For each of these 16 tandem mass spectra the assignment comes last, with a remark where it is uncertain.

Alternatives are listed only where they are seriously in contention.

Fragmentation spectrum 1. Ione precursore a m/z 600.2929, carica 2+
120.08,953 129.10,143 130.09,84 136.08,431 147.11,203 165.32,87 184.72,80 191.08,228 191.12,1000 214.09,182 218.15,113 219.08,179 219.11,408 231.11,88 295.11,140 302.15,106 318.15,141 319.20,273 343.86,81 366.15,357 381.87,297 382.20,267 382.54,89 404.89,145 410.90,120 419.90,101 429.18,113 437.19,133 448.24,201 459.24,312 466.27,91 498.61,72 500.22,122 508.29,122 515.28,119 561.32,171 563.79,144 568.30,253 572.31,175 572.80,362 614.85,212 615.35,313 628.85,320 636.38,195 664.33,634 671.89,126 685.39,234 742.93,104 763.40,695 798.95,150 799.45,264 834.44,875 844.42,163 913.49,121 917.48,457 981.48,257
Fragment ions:
* 147.11 = y1 +K
* 218.15 = y2 +A
* 319.20 = y3 +T
* 448.24 = y4 +E
* 561.32 = y5 +I
* 664.33 = y6 +C
* 763.40 = y7 +V
* 382.20 = y7^2
* 834.44 = y8 +A
* 981.48 = y9 +M[+15.9949]
* 219.11 = b2 +AF
* 366.15 = b3 +M[+15.9949]
* 437.19 = b4 +A
* 129.10 = y1-18
* 130.09 = y1-17
* 917.48 = y9-64
* 302.15 = b3-64
* 191.12 = a2
* 568.30 = precursor-64^2
* 191.08 = internal-M[+15.9949]A-28
* 219.08 = internal-M[+15.9949]A
* 295.11 = internal-FM[+15.9949]
* 318.15 = internal-M[+15.9949]AV
* 120.08 = immonium F
Match: AFM[+15.9949]AVCIETAK
How sure: 0.99
Modifications: oxidation on M3 | Formula: C52H86N12O16S2 | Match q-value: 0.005

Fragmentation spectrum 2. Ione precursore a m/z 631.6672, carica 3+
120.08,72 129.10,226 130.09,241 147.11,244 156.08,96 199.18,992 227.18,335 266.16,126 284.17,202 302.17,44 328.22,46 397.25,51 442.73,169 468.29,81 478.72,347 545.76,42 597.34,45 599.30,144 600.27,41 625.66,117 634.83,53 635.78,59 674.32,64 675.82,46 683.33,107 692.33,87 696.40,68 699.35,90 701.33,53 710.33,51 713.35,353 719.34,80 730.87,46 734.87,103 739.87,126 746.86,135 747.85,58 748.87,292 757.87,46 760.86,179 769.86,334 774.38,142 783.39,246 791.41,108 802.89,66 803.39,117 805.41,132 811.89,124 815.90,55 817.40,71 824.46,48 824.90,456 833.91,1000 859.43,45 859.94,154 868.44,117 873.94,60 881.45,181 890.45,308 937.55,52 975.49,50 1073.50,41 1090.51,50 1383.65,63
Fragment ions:
* 147.11 = y1 +K
* 284.17 = y2 +H
* 468.29 = y4 +AL
* 597.34 = y5 +E
* 696.40 = y6 +V
* 824.46 = y7 +Q
* 937.55 = y8 +L
* 1090.51 = y9 +D[+37.9559]
* 545.76 = y9^2
* 683.33 = y11^2 +FQ
* 739.87 = y12^2 +L
* 783.39 = y13^2 +S
* 833.91 = y14^2 +T
* 890.45 = y15^2 +L
* 227.18 = b2 +LL
* 328.22 = b3 +T
* 873.94 = b15^2
* 129.10 = y1-18
* 130.09 = y1-17
* 266.16 = y2-18
* 1073.50 = y9-17
* 674.32 = y11-18^2
* 730.87 = y12-18^2
* 774.38 = y13-18^2
* 824.90 = y14-18^2
* 881.45 = y15-18^2
* 397.25 = b4-18
* 199.18 = a2
* 625.66 = precursor-18^3
* 302.17 = internal-LTS
* 120.08 = immonium F
Match: LLTSLFQDLQVEALHK + a potassium ion in place of a proton (+37.956 Da) (site open)
How sure: 0.90

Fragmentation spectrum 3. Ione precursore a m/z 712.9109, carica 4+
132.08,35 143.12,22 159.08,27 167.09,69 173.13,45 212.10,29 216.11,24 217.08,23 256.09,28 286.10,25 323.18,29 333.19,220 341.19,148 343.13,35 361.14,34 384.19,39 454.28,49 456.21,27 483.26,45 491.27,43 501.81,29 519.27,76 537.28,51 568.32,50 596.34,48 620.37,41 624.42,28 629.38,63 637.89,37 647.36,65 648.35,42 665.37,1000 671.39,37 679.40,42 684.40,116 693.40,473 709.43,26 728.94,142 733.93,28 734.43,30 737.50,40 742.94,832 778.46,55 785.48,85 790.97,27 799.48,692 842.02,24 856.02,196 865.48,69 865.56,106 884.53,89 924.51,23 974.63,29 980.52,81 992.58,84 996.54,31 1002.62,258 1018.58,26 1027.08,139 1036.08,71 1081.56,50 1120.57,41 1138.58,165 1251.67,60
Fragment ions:
* 341.19 = y2 +H[+57.0215]K
* 454.28 = y3 +L
* 568.32 = y4 +N
* 665.37 = y5 +P
* 333.19 = y5^2
* 778.46 = y6 +I
* 865.48 = y7 +S
* 980.52 = y8 +D
* 1081.56 = y9 +T
* 1138.58 = y10 +G
* 1251.67 = y11 +I
* 624.42 = b6
* 737.50 = b7 +I
* 865.56 = b8 +Q
* 1002.62 = b9 +H
* 501.81 = b9^2
* 629.38 = b12^2 +PGT
* 693.40 = b13^2 +Q
* 742.94 = b14^2 +V
* 799.48 = b15^2 +L
* 856.02 = b16^2 +I
* 884.53 = b17^2 +G
* 992.58 = b19^2 +TD
* 1036.08 = b20^2 +S
* 323.18 = y2-18
* 648.35 = y5-17
* 1120.57 = y10-18
* 620.37 = b12-18^2
* 684.40 = b13-18^2
* 733.93 = b14-18^2
* 790.97 = b15-17^2
* 1027.08 = b20-18^2
* 974.63 = a9
* 159.08 = internal-GT
* 212.10 = internal-PN
* 217.08 = internal-TD
* 361.14 = internal-GTDS
* 384.19 = internal-PGTQ
* 483.26 = internal-PGTQV
* 519.27 = internal-PNLH[+57.0215]
* 596.34 = internal-PGTQVL
* 734.43 = b14-18^2 M+1
Match: LLRGLAIQHPGTQVLIGTDSIPNLH[+57.0215]K
How sure: 0.70
Other contenders: none of these [0.30]

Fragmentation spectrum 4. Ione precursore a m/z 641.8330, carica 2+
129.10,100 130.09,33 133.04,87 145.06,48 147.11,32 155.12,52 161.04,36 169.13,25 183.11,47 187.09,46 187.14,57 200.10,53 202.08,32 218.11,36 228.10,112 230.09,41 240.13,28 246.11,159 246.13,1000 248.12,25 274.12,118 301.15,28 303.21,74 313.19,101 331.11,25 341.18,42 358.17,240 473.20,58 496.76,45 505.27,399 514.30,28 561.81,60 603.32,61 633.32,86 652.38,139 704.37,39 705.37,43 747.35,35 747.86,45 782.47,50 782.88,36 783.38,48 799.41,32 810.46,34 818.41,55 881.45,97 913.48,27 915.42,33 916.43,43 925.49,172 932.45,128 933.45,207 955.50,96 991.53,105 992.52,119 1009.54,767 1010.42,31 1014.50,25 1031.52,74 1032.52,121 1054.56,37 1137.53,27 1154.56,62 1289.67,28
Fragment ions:
* 147.11 = y1 +K
* 301.15 = y3 +N[-17.0265]G
* 358.17 = y4 +G
* 473.20 = y5 +D
* 799.41 = y8 +RGI
* 1009.54 = y10 +PI
* 505.27 = y10^2
* 561.81 = y11^2 +L
* 274.12 = b2 +C[+57.0215]L
* 810.46 = b7
* 925.49 = b8 +D
* 129.10 = y1-18
* 130.09 = y1-17
* 991.53 = y10-18
* 992.52 = y10-17
* 496.76 = y10-17^2
* 133.04 = a1
* 246.13 = a2
* 782.47 = a7
* 633.32 = precursor-17^2
* 652.38 = internal-PIRGID
Match: C[+57.0215]LPIRGIDGN[-17.0265]GK
How sure: 0.70
Other contenders: none of these [0.30]

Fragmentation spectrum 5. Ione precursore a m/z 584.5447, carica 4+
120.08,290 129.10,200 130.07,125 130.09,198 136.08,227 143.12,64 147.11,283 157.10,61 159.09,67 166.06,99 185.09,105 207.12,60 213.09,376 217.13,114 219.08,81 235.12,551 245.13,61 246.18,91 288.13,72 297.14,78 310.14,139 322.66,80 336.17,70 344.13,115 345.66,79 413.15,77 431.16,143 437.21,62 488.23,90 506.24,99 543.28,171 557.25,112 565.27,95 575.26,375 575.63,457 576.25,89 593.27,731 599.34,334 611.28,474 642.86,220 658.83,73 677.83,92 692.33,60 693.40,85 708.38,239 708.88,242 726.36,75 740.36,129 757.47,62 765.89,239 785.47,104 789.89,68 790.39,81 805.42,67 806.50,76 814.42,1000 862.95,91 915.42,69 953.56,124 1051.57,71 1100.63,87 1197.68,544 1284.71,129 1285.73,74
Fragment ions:
* 147.11 = y1 +K
* 246.18 = y2 +V
* 693.40 = y5 +RQY
* 806.50 = y6 +L
* 953.56 = y7 +F
* 1100.63 = y8 +F
* 1197.68 = y9 +P
* 599.34 = y9^2
* 1284.71 = y10 +S
* 642.86 = y10^2
* 708.38 = y11^2 +M
* 765.89 = y12^2 +D
* 814.42 = y13^2 +P
* 543.28 = y13^3
* 862.95 = y14^2 +P
* 575.63 = y14^3
* 235.12 = b2 +PH
* 336.17 = b3 +T
* 437.21 = b4 +T
* 611.28 = b6 +SS
* 129.10 = y1-18
* 130.09 = y1-17
* 805.42 = y13-18^2
* 506.24 = b5-18
* 593.27 = b6-18
* 297.14 = b6-18^2
* 345.66 = b7-18^2
* 207.12 = a2
* 157.10 = internal-SP-28
* 185.09 = internal-SP
* 213.09 = internal-PD
* 217.13 = internal-PF-28
* 219.08 = internal-MS
* 245.13 = internal-PF
* 310.14 = internal-PPD
* 344.13 = internal-PDM
* 431.16 = internal-PDMS
* 120.08 = immonium F
* 136.08 = immonium Y
* 708.88 = y11^2 M+1
Match: PHTTSSPPDMSPFFLRQYVK
How sure: 0.99
Modifications: none | Formula: C107H159N27O30S | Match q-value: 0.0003

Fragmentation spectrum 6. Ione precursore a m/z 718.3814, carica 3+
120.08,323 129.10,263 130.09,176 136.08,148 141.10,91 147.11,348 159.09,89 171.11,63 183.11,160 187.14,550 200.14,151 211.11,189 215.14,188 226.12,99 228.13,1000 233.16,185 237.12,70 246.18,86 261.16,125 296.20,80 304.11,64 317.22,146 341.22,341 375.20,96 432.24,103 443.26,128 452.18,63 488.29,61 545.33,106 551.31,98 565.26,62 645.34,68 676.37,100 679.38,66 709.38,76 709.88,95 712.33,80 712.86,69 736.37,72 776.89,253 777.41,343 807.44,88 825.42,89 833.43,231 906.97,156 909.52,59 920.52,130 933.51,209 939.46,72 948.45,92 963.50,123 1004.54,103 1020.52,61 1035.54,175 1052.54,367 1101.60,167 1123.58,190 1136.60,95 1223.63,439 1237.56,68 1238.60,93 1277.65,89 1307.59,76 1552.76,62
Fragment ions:
* 147.11 = y1 +K
* 246.18 = y2 +V
* 317.22 = y3 +A
* 432.24 = y4 +D
* 545.33 = y5 +I
* 676.37 = y6 +M
* 777.41 = y7 +T
* 933.51 = y9 +GV
* 1004.54 = y10 +A
* 1101.60 = y11 +P
* 1238.60 = y12 +D[+21.9819]
* 712.86 = y14^2 +SV
* 1552.76 = y16 +GA
* 776.89 = y16^2
* 833.43 = y17^2 +I
* 906.97 = y18^2 +F
* 963.50 = y19^2 +L
* 1020.52 = y20^2 +N
* 228.13 = b2 +LN
* 341.22 = b3 +L
* 488.29 = b4 +F
* 1052.54 = b10
* 1277.65 = b13 +PAG
* 129.10 = y1-18
* 130.09 = y1-17
* 211.11 = b2-17
* 200.14 = a2
* 171.11 = internal-IG
* 226.12 = internal-PAG
* 233.16 = internal-LF-28
* 261.16 = internal-LF
* 375.20 = internal-NLF
* 120.08 = immonium F
Match: LNLFIGASVDPAGVTMIDAVK, carrying a sodium ion in place of a proton (+21.982 Da) at an undetermined site
How sure: 0.90

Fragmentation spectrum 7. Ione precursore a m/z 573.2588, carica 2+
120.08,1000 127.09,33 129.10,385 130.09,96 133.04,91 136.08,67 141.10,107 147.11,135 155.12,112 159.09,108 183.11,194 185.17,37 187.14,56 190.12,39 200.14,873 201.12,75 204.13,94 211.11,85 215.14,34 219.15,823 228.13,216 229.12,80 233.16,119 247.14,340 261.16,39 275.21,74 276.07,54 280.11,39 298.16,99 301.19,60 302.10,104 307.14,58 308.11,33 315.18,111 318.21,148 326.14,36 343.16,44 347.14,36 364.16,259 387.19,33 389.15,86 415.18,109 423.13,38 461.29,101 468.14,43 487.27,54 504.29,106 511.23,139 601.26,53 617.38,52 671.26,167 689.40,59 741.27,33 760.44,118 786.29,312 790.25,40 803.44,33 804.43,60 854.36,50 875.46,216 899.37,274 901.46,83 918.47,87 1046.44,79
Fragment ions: none made
Match: unidentified

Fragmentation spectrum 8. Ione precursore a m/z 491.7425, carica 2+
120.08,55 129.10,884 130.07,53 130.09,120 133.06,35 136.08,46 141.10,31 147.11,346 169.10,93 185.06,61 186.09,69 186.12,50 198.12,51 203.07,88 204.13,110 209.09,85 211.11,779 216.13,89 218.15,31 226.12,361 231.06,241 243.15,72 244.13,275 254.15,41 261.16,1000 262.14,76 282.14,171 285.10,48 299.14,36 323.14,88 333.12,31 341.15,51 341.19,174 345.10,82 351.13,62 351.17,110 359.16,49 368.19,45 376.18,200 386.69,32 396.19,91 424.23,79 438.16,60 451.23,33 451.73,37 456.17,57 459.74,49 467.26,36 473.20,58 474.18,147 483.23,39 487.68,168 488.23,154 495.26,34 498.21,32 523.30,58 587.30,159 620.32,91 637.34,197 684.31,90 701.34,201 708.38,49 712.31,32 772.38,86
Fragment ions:
* 147.11 = y1 +K
* 204.13 = y2 +G
* 341.19 = y3 +H
* 488.23 = y4 +M[+15.9949]
* 587.30 = y5 +V
* 701.34 = y6 +N
* 351.17 = y6^2
* 772.38 = y7 +A
* 386.69 = y7^2
* 211.11 = b2 +LN[-17.0265]
* 282.14 = b3 +A
* 396.19 = b4 +N
* 495.26 = b5 +V
* 129.10 = y1-18
* 130.09 = y1-17
* 186.12 = y2-18
* 424.23 = y4-64
* 523.30 = y5-64
* 637.34 = y6-64
* 684.31 = y6-17
* 708.38 = y7-64
* 254.15 = a3
* 368.19 = a4
* 467.26 = a5
* 459.74 = precursor-64^2
* 483.23 = precursor-17^2
* 498.21 = internal-NVM[+15.9949]H
Match: LN[-17.0265]ANVM[+15.9949]HGK
How sure: 0.75
Other contenders: none of these [0.25]

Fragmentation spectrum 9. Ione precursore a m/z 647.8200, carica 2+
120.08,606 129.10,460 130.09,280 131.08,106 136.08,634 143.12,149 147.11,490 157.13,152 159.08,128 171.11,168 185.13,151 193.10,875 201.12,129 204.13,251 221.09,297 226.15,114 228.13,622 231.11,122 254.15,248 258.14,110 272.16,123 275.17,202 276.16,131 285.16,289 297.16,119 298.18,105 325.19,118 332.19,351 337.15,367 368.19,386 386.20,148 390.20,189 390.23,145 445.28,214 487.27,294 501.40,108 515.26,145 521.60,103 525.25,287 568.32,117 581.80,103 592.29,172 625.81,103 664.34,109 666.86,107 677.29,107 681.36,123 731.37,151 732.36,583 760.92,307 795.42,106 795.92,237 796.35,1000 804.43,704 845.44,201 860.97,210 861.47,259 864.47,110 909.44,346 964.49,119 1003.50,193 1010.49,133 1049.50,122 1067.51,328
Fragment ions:
* 147.11 = y1 +K
* 276.16 = y2 +E
* 390.20 = y3 +N
* 592.29 = y5 +TT
* 796.35 = y7 +GM[+15.9949]
* 909.44 = y8 +L
* 1010.49 = y9 +T
* 1067.51 = y10 +G
* 228.13 = b2 +[+43.0058]-AL
* 285.16 = b3 +G
* 386.20 = b4 +T
* 129.10 = y1-18
* 130.09 = y1-17
* 258.14 = y2-18
* 732.36 = y7-64
* 845.44 = y8-64
* 1003.50 = y10-64
* 1049.50 = y10-18
* 525.25 = y10-18^2
* 368.19 = b4-18
* 254.15 = internal-LGT-18
* 272.16 = internal-LGT
Match: [+43.0058]-ALGTLGM[+15.9949]TTNEK
How sure: 0.85
Other contenders: none of these [0.15]
Modifications: carbamylation on the N-terminus and oxidation on M7 | Formula: C52H91N15O21S | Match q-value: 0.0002

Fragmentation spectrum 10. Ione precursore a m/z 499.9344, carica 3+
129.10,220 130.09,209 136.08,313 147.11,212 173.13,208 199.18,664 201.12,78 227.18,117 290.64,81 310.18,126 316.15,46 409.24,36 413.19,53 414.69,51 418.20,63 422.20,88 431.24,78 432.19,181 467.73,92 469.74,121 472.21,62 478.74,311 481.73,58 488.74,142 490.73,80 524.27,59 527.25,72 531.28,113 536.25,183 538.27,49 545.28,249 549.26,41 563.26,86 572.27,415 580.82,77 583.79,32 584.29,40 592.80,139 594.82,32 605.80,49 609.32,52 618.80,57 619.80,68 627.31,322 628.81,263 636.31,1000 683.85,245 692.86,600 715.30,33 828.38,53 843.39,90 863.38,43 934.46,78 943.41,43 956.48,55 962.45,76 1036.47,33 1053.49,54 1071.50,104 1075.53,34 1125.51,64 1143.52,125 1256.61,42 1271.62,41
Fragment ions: none made
Match: unassigned

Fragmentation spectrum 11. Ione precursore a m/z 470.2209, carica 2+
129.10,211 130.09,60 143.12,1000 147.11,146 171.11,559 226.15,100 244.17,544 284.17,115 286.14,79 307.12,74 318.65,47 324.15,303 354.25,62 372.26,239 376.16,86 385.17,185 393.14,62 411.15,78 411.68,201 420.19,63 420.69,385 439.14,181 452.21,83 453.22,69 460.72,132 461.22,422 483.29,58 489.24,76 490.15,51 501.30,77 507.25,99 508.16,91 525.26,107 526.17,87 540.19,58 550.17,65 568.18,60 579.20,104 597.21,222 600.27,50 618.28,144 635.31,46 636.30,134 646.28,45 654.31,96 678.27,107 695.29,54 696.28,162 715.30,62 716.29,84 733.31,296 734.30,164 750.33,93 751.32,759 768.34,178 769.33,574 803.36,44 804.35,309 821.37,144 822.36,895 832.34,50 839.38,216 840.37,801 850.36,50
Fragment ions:
* 147.11 = y1 +K
* 244.17 = y2 +P
* 372.26 = y3 +K
* 501.30 = y4 +E
* 654.31 = y5 +E[+23.9581]
* 769.33 = y6 +D
* 385.17 = y6^2
* 840.37 = y7 +A
* 420.69 = y7^2
* 171.11 = b2 +VA
* 286.14 = b3 +D
* 439.14 = b4 +E[+23.9581]
* 568.18 = b5 +E
* 696.28 = b6 +K
* 129.10 = y1-18
* 130.09 = y1-17
* 226.15 = y2-18
* 354.25 = y3-18
* 483.29 = y4-18
* 636.30 = y5-18
* 318.65 = y5-18^2
* 751.32 = y6-18
* 376.16 = y6-18^2
* 822.36 = y7-18
* 411.68 = y7-18^2
* 550.17 = b5-18
* 678.27 = b6-18
* 143.12 = a2
* 411.15 = a4
* 540.19 = a5
* 461.22 = precursor-18^2
* 526.17 = internal-DE[+23.9581]EK
Match: VADEEKPK with an aluminium ion in place of three protons (+23.958 Da) (unlocalised)
How sure: 0.90

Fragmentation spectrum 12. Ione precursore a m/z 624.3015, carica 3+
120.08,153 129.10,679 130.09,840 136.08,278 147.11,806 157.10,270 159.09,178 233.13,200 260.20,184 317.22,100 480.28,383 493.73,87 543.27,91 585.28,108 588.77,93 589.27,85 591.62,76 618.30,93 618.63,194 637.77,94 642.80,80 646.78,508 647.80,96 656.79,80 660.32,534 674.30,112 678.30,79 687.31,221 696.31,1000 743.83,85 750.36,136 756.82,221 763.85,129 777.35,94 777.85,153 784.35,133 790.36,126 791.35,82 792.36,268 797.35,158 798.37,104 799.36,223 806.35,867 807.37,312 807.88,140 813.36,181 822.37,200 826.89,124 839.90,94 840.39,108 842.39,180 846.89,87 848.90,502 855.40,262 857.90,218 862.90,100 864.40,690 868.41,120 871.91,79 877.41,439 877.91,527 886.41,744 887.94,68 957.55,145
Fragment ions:
* 147.11 = y1 +K
* 260.20 = y2 +I
* 317.22 = y3 +G
* 480.28 = y4 +Y
* 750.36 = y13^2
* 857.90 = y15^2 +TN
* 886.41 = y16^2 +G
* 157.10 = b2 +VG
* 130.09 = y1-17
* 798.37 = y14-18^2
* 848.90 = y15-18^2
* 877.41 = y16-18^2
* 877.91 = y16-17^2
* 129.10 = a2
* 618.30 = precursor-18^3
* 120.08 = immonium F
* 136.08 = immonium Y
* 618.63 = precursor-18^3 M+1
Match: VGTNSVFLGTVYDYGIK + a calcium ion in place of two protons (+37.947 Da) (site open)
How sure: 0.90

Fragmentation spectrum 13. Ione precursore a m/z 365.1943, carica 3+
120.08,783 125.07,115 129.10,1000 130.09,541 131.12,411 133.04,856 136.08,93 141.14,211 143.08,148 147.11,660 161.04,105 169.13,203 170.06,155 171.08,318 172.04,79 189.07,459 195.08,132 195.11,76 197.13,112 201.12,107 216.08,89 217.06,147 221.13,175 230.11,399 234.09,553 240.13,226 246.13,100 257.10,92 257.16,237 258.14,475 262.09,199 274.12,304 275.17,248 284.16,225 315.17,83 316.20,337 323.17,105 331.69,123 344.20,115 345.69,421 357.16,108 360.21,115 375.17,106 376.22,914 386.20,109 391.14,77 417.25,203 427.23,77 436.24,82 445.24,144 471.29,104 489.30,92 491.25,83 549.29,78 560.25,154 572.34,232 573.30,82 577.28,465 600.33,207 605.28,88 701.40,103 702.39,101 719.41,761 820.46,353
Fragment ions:
* 147.11 = y1 +K
* 275.17 = y2 +Q
* 376.22 = y3 +T
* 489.30 = y4 +I
* 572.34 = y5 +T[-18.0106]
* 719.41 = y6 +F
* 360.21 = y6^2
* 820.46 = y7 +T
* 274.12 = b2 +LC[+57.0215]
* 375.17 = b3 +T
* 605.28 = b5 +FT[-18.0106]
* 129.10 = y1-18
* 130.09 = y1-17
* 257.16 = y2-18
* 258.14 = y2-17
* 471.29 = y4-18
* 701.40 = y6-18
* 357.16 = b3-18
* 246.13 = a2
* 577.28 = a5
* 344.20 = internal-FT[-18.0106]I
* 445.24 = internal-TFT[-18.0106]I
* 120.08 = immonium F
* 133.04 = immonium C(cam)
Match: LC[+57.0215]TFT[-18.0106]ITQK
How sure: 0.90
Modifications: carbamidomethylation on C2 and dehydration on T5 | Formula: C49H80N12O14S | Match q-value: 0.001

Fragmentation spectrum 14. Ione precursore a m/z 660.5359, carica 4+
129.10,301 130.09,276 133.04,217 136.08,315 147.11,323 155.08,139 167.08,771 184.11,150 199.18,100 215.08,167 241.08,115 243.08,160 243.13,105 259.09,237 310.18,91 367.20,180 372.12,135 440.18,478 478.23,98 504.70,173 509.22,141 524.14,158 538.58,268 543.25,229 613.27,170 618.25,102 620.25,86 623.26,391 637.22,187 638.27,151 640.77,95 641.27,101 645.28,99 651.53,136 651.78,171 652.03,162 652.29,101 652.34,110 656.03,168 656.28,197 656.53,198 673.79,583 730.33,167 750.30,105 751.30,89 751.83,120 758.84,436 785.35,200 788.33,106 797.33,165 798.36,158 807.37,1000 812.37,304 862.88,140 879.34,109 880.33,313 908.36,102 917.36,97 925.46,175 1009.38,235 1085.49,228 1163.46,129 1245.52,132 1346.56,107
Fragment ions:
* 147.11 = y1 +K
* 310.18 = y2 +Y
* 367.20 = y3 +G
* 652.34 = y5 +RE
* 812.37 = y6 +C[+57.0215]
* 925.46 = y7 +I
* 1085.49 = y8 +C[+57.0215]
* 543.25 = y8^2
* 1245.52 = y9 +C[+57.0215]
* 623.26 = y9^2
* 1346.56 = y10 +T
* 673.79 = y10^2
* 730.33 = y11^2 +L
* 758.84 = y12^2 +G
* 807.37 = y13^2 +P
* 538.58 = y13^3
* 129.10 = y1-18
* 130.09 = y1-17
* 478.23 = y4-18
* 798.36 = y13-18^2
* 862.88 = y14-18^2
* 243.08 = b2-17
* 372.12 = b3-17
* 524.14 = b4-18
* 637.22 = b5-18
* 750.30 = b6-18
* 751.30 = b6-17
* 879.34 = b7-18
* 880.33 = b7-17
* 1009.38 = b8-17
* 1163.46 = b10-17
* 656.03 = precursor-18^4
* 656.28 = precursor-17^4
* 155.08 = internal-PG
* 241.08 = internal-EE-18
* 243.13 = internal-IE
* 259.09 = internal-EE
* 509.22 = internal-EE[+23.9581]LI
* 133.04 = immonium C(cam)
* 136.08 = immonium Y
* 656.53 = precursor-17^4 M+1
Match: QMEELIEEPGLTC[+57.0215]C[+57.0215]IC[+57.0215]REGYK, carrying an aluminium ion in place of three protons (+23.958 Da) at an undetermined site
How sure: 0.90

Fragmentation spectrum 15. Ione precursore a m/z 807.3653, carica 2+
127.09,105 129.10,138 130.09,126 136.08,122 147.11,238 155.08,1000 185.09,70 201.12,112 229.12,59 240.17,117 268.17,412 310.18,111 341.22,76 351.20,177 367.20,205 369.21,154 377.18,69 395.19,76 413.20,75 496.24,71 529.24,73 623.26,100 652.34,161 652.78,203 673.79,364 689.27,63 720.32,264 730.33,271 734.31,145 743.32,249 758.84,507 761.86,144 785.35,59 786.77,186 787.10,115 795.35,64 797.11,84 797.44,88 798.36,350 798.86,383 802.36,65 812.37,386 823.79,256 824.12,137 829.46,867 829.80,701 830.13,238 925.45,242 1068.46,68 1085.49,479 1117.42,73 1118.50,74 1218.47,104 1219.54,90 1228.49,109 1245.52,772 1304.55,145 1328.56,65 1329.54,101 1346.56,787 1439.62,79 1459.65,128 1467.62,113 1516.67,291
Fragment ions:
* 147.11 = y1 +K
* 310.18 = y2 +Y
* 367.20 = y3 +G
* 496.24 = y4 +E
* 652.34 = y5 +R
* 812.37 = y6 +C[+57.0215]
* 925.45 = y7 +I
* 1085.49 = y8 +C[+57.0215]
* 1245.52 = y9 +C[+57.0215]
* 623.26 = y9^2
* 1346.56 = y10 +T
* 673.79 = y10^2
* 1459.65 = y11 +L
* 730.33 = y11^2
* 1516.67 = y12 +G
* 758.84 = y12^2
* 155.08 = b2 +PG
* 268.17 = b3 +L
* 369.21 = b4 +T
* 529.24 = b5 +C[+57.0215]
* 689.27 = b6 +C[+57.0215]
* 802.36 = b7 +I
* 1304.55 = b11
* 652.78 = b11^2
* 1467.62 = b12 +Y
* 734.31 = b12^2
* 129.10 = y1-18
* 130.09 = y1-17
* 795.35 = y6-17
* 1068.46 = y8-17
* 1228.49 = y9-17
* 1328.56 = y10-18
* 1329.54 = y10-17
* 351.20 = b4-18
* 127.09 = a2
* 240.17 = a3
* 341.22 = a4
* 1439.62 = a12
* 798.36 = precursor-18^2
* 798.86 = precursor-17^2
* 136.08 = immonium Y
Match: PGLTC[+57.0215]C[+57.0215]IC[+57.0215]REGYK
How sure: 0.99
Modifications: carbamidomethylation on C5, carbamidomethylation on C6 and carbamidomethylation on C8 | Formula: C66H108N20O21S3 | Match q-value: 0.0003

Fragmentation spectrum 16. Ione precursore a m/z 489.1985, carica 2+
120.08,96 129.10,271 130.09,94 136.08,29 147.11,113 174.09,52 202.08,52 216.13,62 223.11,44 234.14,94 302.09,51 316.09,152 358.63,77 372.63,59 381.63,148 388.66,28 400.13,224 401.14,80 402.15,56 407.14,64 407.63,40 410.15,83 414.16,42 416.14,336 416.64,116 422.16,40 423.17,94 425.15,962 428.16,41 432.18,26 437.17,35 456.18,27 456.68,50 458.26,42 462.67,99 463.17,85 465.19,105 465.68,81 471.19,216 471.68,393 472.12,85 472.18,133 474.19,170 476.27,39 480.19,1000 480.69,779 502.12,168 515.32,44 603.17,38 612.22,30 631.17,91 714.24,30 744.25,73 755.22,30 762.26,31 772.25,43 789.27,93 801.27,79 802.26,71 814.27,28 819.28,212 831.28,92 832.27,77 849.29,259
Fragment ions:
* 147.11 = y1 +K
* 234.14 = y2 +S
* 476.27 = y4 +EL
* 388.66 = y6^2 +FD[+37.9469]
* 432.18 = y7^2 +S
* 202.08 = b2 +NS
* 502.12 = b4 +FD[+37.9469]
* 631.17 = b5 +E
* 744.25 = b6 +L
* 831.28 = b7 +S
* 129.10 = y1-18
* 130.09 = y1-17
* 216.13 = y2-18
* 458.26 = y4-18
* 612.22 = y5-17
* 423.17 = y7-18^2
* 174.09 = a2
* 603.17 = a5
* 480.19 = precursor-18^2
* 480.69 = precursor-17^2
* 120.08 = immonium F
Match: NSFDELSK and a calcium ion in place of two protons (+37.947 Da), position not fixed by the fragments
How sure: 0.90

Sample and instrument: Peptides were produced with trypsin as the protease. Recorded with HCD fragmentation (instrument: Orbitrap Exploris 480).